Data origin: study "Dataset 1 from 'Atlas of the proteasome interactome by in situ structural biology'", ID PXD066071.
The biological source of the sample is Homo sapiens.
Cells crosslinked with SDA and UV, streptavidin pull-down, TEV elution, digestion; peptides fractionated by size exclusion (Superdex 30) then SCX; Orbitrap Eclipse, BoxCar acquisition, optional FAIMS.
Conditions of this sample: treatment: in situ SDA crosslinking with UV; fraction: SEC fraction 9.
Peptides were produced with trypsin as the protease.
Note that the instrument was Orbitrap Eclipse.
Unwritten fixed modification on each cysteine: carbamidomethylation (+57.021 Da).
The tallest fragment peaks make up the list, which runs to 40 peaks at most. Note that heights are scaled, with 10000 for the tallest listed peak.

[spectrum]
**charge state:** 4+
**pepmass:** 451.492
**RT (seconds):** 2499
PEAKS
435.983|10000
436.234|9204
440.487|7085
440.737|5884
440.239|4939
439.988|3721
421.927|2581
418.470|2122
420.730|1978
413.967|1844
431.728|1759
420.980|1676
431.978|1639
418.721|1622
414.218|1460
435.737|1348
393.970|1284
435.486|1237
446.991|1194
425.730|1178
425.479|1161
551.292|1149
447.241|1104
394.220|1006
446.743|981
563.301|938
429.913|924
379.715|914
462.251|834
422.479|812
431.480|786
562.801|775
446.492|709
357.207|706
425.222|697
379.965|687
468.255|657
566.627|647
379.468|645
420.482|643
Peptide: no confident match